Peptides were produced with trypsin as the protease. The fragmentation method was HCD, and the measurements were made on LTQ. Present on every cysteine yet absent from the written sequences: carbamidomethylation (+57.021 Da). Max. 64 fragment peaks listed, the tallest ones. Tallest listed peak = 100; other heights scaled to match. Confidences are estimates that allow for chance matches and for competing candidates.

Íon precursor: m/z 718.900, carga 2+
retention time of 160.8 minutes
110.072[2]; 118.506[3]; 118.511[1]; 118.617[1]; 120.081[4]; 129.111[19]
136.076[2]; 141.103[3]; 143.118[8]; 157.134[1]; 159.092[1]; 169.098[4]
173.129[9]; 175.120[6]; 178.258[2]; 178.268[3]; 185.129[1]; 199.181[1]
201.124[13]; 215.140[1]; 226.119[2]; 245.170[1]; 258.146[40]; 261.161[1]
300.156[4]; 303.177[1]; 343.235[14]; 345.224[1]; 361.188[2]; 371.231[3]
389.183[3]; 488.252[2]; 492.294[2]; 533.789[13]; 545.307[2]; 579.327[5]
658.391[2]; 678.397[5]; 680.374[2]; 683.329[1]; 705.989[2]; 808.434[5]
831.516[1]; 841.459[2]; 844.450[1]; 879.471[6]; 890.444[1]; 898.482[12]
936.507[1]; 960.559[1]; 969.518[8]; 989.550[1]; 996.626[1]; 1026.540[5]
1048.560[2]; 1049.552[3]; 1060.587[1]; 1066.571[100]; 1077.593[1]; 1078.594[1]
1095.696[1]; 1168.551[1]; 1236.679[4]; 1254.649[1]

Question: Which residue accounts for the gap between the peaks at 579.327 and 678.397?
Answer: Gap of 99.070 observed, consistent with residue mass 99.068 for valine (V).

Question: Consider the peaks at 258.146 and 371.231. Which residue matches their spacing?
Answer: The spacing of 113.085 matches leucine or isoleucine (L/I), whose residue mass is 113.084.

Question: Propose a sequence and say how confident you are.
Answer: SLGIPAGYVSGFLR (confidence 0.99)

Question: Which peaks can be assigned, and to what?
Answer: immonium F = 120.08, immonium Y = 136.08, int PA-CO = 141.10, int PA = 169.10, a2 = 173.13, y1 = 175.12, b2 = 201.12, int PAG = 226.12, b3 = 258.15, int FL = 261.16, a4 = 343.24, b4 = 371.23, int PAGY = 389.18, int PAGYV = 488.25, y4 = 492.29, y10 2+ = 533.79, y5 = 579.33, y6 = 678.40, y7 = 841.46, y8 = 898.48, y9 = 969.52, y10-H2O = 1048.56, y10-NH3 = 1049.55, y10 = 1066.57, y12 = 1236.68

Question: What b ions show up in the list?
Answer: b2, b3 and b4.

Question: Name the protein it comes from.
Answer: Transglutaminase-like protein (RHE_CH03591, Q2K490), residues 189 to 202.